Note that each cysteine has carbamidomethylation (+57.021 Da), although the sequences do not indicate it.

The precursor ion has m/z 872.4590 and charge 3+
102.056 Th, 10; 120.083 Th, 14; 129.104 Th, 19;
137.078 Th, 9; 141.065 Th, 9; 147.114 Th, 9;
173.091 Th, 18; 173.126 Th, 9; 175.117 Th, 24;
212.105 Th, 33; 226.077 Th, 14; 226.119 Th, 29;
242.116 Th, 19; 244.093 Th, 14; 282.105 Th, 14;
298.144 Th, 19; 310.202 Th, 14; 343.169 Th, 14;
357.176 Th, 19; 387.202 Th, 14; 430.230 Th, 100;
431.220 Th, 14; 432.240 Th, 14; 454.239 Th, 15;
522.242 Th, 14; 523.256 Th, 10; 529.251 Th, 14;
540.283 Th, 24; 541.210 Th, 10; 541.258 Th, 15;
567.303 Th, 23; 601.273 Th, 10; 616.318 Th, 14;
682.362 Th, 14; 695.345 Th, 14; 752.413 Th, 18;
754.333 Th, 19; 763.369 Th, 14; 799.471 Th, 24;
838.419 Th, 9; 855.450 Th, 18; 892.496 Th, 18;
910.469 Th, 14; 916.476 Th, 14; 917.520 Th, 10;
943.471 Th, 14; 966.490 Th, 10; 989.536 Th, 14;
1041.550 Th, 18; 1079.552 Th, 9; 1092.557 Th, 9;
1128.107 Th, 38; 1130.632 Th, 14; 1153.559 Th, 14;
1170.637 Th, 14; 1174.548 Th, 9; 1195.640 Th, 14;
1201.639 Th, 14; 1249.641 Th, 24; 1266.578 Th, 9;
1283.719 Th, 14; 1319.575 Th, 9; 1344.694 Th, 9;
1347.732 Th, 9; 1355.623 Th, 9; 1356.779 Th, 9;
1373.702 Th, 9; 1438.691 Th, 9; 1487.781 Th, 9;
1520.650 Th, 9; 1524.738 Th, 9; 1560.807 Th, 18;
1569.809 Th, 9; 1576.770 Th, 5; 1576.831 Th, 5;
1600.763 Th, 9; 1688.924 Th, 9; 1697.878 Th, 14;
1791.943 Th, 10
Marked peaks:
  147.114 y1 +K
  430.230 y4 +PGE
  799.471 y7 +LKQ
  1041.550 y9 +NQ
  1283.719 y11 +LE
  1560.807 y13 +NY
  1688.924 y14 +K
  1128.107 y19^2+
  173.091 b2 +AT
  1170.637 b21^2+
  129.104 y1-H2O
  540.283 y5-H2O
  541.258 y5-NH3
  892.496 y15-H2O^2+
  242.116 b3-H2O
  910.469 b9-NH3
  357.176 internal-LNE
  102.056 Imm-E
Rank 1: ATSTPLNELKNYLENQLKQPGEK
Estimated confidence: very likely, 90%
Calculated mass: 2614.3602 Da
Error: -1.9 ppm
Share of listed intensity explained: 34%
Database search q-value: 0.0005
Residues whose order the peaks leave open: A1-T2, S3-T4, P5-L9, N11-Y12, L13-E14, N15-Q16, L17-Q19, P20-G21

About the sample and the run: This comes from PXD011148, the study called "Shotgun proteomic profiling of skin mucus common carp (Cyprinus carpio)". Derived from Cyprinus carpio. Sample conditions: material: skin mucus; treatment: Ichthyophthirius multifiliis exposure by cohabitation; time: 1 day post-exposure; group: exposed 1 day. Proteins were proteolysed with trypsin. What were the spectra measured on? TripleTOF 5600.